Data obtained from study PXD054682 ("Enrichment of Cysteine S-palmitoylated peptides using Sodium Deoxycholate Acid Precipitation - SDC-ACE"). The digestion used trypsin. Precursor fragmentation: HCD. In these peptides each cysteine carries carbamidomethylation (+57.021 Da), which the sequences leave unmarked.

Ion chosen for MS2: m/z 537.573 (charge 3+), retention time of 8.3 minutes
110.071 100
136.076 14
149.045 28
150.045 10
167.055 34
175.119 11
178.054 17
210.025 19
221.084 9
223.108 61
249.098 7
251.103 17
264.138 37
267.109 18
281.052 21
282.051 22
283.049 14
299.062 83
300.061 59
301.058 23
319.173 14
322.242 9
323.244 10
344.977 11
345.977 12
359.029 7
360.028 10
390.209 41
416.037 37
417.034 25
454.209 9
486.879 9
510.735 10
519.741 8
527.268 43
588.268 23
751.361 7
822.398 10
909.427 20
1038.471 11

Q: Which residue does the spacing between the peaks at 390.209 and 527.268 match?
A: The observed gap, 137.059, agrees with the residue mass of histidine (H), 137.059.

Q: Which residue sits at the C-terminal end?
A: Arginine, symbol R.

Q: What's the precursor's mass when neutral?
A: Using (m/z − 1.00728) × 3, the mass is 1609.697 Da.

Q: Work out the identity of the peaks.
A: 110.071: imm(H), 136.076: imm(Y), 175.119: y1, 223.108: a2, 249.098: int(HE-18), 251.103: b2, 264.138: y5^2, 267.109: int(HE), 319.173: y3, 390.209: y4, 454.209: y13^3, 510.735: y10-18^2, 519.741: y10^2, 527.268: y5, 588.268: y11^2, 751.361: y7, 822.398: y8, 909.427: y9, 1038.471: y10

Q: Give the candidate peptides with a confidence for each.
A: SYGQHESASHHASGR
Probability: 99%